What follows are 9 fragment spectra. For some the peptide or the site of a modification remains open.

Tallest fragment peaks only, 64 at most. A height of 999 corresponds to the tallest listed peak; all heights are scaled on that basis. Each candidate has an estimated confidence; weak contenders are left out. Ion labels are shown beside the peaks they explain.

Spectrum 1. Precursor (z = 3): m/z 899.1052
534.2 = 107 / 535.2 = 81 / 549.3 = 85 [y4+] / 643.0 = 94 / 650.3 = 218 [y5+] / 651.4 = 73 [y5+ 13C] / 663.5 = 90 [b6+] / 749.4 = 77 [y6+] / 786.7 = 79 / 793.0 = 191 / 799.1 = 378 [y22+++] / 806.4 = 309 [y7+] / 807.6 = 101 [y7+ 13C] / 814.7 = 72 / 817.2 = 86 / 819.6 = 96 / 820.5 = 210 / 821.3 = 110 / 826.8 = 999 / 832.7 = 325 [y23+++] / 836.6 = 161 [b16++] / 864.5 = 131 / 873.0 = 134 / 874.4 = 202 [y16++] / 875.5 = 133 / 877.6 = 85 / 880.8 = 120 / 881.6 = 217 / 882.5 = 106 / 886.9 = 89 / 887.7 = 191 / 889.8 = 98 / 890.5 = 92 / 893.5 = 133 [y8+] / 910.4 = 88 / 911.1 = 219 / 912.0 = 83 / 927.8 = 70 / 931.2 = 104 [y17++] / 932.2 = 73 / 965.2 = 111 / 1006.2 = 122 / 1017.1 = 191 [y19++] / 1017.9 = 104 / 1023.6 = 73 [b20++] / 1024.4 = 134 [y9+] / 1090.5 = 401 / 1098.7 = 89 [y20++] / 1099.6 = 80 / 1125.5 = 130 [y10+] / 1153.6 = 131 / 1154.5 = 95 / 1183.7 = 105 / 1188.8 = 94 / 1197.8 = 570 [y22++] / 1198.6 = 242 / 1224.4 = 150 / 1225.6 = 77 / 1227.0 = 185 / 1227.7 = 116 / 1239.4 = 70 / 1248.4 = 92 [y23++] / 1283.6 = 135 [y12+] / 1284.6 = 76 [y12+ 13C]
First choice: LSTPTYGDLN[Deamidated]HLVSATMSGVTTC[Carbamidomethyl]LR
How sure: high
Calculated mass: 2694.2993 Da
Error: -2.1 ppm
Share of listed intensity explained: 38%
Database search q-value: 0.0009
Protein's organism: Magallana gigas
Observed mass: 2694.294 Da

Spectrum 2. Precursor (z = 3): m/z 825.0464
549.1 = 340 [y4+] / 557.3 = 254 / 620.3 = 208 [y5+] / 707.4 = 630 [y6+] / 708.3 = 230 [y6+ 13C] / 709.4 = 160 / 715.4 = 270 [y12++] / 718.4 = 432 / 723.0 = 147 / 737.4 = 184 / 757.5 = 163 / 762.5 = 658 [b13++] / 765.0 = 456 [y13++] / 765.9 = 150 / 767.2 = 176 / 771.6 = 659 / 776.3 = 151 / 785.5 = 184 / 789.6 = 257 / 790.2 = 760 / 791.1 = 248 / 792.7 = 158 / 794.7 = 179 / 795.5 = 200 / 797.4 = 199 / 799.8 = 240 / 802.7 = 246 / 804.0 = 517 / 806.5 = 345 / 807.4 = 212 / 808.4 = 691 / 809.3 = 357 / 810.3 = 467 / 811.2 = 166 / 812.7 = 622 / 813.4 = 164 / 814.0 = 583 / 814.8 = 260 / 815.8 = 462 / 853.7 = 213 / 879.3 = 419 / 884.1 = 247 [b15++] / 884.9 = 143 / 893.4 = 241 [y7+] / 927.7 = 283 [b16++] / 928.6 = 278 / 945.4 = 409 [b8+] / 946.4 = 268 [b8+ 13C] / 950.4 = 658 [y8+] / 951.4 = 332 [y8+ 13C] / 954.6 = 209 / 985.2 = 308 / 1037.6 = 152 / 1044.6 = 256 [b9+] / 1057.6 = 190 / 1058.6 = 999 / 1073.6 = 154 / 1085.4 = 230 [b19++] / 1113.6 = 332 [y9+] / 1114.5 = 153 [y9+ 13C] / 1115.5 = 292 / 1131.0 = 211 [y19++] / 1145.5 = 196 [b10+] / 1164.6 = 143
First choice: LVTSPC[Propionamide]C[Carbamidomethyl]IVTSQYGWSANMER
How sure: moderate
Observed mass: 2472.117 Da

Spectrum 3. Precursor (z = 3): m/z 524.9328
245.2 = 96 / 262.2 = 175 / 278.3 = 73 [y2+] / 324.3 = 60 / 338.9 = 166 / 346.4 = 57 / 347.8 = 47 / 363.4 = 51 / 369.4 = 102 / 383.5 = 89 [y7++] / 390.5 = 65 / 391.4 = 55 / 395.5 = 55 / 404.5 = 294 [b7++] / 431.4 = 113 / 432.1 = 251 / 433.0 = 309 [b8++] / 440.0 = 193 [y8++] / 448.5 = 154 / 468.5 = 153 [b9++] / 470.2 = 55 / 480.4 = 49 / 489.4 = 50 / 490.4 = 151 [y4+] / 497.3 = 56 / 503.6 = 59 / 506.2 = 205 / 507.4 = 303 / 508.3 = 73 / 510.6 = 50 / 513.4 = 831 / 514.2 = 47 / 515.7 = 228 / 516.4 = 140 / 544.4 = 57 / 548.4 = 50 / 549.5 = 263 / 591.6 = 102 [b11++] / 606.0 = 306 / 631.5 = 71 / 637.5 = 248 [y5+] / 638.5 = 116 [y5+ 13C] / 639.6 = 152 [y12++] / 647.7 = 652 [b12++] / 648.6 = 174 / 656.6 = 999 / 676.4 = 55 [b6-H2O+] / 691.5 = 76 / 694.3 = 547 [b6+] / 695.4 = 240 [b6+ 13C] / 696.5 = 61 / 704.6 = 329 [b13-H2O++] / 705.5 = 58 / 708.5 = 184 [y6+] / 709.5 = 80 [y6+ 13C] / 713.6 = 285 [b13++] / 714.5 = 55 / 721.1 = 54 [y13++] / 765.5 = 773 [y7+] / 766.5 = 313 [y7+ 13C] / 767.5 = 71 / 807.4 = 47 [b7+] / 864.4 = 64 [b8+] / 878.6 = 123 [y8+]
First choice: MYSPSQIGAFVLMK via the M+1 peak
How sure: high
Calculated mass: 1570.7888 Da
Share of listed intensity explained: 49%
Observed mass: 1571.777 Da (M+1 peak)

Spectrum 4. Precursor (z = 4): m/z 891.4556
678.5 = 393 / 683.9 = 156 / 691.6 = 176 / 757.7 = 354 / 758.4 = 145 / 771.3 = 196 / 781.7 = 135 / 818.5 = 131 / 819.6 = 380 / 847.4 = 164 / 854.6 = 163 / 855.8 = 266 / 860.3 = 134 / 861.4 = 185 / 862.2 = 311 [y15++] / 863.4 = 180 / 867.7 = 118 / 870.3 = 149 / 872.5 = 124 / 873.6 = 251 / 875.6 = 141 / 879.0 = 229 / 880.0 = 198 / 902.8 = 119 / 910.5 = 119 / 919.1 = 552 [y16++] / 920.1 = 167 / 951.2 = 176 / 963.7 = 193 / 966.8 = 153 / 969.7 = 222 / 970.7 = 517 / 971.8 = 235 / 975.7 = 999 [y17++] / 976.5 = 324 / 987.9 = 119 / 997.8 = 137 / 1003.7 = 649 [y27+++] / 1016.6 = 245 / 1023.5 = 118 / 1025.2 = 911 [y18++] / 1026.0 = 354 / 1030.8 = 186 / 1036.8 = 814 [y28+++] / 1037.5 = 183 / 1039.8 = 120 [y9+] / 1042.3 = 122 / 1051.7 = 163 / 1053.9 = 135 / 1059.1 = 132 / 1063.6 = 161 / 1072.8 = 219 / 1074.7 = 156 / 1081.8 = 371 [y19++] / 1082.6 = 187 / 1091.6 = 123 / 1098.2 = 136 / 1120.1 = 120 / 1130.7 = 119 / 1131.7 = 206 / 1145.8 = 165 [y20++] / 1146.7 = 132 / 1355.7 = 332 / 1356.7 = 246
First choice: AVGNIVTGTDDQTQIVLNC[Carbamidomethyl]DALSHFPSLLTHPK via the M+1 peak
How sure: high
Calculated mass: 3560.7933 Da
Share of listed intensity explained: 32%
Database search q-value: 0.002
Observed mass: 3561.793 Da (M+1 peak)

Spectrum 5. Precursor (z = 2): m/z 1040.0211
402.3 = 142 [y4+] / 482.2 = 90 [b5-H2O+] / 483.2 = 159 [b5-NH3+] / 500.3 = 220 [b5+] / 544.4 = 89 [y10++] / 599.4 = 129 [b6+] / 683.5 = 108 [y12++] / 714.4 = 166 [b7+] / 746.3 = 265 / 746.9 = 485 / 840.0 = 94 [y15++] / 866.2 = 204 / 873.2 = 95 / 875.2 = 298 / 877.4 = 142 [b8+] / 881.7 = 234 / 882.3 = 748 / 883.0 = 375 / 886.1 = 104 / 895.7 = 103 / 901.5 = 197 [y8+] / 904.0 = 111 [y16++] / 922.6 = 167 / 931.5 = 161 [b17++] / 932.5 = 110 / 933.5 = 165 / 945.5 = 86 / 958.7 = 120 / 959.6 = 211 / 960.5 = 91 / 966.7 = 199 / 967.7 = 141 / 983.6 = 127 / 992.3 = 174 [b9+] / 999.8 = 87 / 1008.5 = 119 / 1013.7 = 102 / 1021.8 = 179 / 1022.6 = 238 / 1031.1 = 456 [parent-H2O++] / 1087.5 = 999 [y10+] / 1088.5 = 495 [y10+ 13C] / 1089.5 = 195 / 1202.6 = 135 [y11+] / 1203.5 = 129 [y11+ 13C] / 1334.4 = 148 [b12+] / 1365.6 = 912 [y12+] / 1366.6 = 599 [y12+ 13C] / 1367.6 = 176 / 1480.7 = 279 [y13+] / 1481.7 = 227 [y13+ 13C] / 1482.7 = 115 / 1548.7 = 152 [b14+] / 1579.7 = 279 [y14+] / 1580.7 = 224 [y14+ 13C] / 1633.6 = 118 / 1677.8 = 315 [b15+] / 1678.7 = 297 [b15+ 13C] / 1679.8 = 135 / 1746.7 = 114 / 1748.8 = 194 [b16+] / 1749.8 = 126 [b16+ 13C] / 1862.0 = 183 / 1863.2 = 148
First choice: GSQQVVDYN[Deamidated]GERTLEALAK
How sure: very high
Calculated mass: 2078.0280 Da
Error: -0.2 ppm
Share of listed intensity explained: 56%
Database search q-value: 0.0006
Observed mass: 2078.028 Da

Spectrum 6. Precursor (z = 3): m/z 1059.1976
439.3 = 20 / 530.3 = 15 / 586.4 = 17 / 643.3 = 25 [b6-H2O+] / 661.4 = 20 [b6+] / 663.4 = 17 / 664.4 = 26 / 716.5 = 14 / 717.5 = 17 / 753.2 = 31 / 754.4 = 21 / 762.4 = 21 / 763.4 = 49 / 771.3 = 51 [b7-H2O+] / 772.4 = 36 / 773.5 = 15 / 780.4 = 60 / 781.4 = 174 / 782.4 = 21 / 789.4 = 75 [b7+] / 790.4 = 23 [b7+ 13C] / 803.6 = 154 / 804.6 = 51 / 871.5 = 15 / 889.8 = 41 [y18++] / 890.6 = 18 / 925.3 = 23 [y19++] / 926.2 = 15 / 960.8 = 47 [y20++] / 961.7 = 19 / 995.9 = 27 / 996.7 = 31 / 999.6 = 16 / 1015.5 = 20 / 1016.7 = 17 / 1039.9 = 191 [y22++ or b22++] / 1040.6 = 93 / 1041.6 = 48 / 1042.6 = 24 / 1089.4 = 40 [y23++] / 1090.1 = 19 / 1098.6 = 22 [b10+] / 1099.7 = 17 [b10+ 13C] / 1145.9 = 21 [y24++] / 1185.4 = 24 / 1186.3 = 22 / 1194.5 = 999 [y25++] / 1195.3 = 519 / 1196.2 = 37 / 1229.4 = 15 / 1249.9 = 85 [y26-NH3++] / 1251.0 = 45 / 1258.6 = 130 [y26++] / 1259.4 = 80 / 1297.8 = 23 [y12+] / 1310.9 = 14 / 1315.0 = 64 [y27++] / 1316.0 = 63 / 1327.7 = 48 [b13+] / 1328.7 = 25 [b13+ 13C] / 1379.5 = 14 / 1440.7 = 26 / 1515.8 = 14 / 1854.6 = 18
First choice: TDN[Deamidated]SELQPLVSAAAPAAAAVVTQDDHGSPTIK
How sure: moderate
Lower-ranked matches: TDNSELQ[Deamidated]PLVSAAAPAAAAVVTQDDHGSPTIK (very low)
Same sequence; the site is what is uncertain.
Observed mass: 3174.571 Da

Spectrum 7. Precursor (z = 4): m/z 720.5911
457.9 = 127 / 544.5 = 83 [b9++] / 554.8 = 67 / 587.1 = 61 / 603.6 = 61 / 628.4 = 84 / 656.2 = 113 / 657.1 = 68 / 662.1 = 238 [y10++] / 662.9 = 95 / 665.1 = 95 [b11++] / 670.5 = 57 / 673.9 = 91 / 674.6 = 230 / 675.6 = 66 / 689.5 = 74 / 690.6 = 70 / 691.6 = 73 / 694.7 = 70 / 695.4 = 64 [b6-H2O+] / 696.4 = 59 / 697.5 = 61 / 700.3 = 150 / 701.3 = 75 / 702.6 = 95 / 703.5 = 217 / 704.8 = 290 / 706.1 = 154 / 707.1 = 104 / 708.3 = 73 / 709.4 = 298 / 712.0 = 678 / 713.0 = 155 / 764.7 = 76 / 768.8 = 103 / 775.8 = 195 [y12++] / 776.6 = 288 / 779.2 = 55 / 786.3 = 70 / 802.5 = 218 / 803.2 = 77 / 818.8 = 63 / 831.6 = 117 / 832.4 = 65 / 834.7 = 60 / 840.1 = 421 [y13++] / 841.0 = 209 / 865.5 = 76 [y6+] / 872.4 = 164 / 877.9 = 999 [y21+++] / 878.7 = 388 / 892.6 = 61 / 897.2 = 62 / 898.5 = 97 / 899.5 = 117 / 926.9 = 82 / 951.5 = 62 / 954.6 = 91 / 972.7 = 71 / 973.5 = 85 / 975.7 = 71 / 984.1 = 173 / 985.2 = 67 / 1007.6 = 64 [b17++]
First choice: TM[Oxidation]LITHMQDLQEVTQEVHYENFR via the M+1 peak
How sure: very low
Lower-ranked matches: TM[Oxidation]LITHMQDLQ[Deamidated]EVTQEVHYENFR (very low); TM[Oxidation]LITHMQDLQEVTQ[Deamidated]EVHYENFR (very low); TM[Oxidation]LITHMQDLQEVTQEVHYEN[Deamidated]FR (very low)
Observed mass: 2878.335 Da (M+1 peak)

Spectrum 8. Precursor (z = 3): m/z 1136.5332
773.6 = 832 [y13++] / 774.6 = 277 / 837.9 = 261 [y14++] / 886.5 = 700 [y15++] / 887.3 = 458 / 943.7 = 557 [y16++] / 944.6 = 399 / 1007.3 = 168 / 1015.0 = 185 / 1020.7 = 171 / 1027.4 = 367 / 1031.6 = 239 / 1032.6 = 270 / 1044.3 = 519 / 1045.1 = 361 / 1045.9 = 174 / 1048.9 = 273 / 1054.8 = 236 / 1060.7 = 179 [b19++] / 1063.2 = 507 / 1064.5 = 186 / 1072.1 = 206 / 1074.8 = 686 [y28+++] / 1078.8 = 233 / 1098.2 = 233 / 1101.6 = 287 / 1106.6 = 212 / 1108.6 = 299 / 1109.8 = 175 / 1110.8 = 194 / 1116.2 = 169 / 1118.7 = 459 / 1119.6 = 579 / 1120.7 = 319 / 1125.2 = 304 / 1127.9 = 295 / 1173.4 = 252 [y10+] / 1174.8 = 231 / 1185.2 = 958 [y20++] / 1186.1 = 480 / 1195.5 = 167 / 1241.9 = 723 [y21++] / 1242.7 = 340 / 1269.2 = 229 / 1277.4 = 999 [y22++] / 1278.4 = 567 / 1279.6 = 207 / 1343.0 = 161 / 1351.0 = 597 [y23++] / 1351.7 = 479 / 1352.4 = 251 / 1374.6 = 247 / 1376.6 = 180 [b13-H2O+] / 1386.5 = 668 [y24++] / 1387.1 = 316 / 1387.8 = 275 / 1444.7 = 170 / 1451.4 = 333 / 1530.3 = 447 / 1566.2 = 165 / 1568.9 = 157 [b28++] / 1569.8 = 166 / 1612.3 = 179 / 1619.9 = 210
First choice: VSYGTEAFAINLQQNPEPC[Carbamidomethyl]DGEVAFHFNPR
How sure: high
Calculated mass: 3406.5677 Da
Error: +3.0 ppm
Share of listed intensity explained: 35%
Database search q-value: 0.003
Observed mass: 3406.578 Da

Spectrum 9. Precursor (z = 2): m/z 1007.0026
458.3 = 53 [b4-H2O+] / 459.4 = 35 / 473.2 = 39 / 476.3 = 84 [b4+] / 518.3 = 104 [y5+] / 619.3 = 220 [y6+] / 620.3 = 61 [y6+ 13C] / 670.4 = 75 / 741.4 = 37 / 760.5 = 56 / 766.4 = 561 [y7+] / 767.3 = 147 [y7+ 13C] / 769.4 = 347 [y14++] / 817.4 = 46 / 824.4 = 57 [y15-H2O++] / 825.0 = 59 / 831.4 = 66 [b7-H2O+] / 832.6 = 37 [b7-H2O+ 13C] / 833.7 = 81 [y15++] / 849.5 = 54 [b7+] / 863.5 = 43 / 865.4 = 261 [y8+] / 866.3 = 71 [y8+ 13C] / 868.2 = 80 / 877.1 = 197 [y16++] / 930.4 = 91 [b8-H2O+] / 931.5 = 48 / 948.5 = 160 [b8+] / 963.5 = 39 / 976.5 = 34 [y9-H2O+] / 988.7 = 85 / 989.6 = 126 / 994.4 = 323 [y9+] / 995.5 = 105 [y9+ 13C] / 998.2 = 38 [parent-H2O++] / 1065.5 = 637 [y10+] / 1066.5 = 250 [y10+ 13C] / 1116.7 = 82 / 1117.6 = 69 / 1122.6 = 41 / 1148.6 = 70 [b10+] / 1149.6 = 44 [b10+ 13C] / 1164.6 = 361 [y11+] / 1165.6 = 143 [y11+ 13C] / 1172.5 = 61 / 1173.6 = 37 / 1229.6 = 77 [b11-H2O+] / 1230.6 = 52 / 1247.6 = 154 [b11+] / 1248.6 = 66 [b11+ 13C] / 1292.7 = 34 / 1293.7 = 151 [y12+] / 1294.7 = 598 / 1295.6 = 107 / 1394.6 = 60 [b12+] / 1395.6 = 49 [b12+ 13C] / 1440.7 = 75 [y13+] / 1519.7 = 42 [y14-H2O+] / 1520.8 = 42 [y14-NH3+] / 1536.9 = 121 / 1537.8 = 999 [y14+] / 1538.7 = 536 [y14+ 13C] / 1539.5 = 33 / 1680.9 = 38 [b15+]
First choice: FLSQPFQ[Deamidated]VAEVFTGQEGK
How sure: very high
Calculated mass: 2011.9891 Da
Error: +0.8 ppm
Share of listed intensity explained: 78%
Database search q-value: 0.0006
Observed mass: 2011.991 Da

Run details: Organism of origin: Magallana gigas. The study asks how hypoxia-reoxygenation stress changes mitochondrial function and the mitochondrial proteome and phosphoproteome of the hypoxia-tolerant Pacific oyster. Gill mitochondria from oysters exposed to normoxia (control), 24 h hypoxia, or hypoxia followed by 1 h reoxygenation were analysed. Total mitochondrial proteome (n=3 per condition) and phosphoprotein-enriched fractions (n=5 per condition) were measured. Sample conditions: material: gill mitochondria; extract: phosphoprotein-enriched mitochondrial proteins. Proteins were subjected to digestion with trypsin. Fragment tolerance: 0.5 m/z.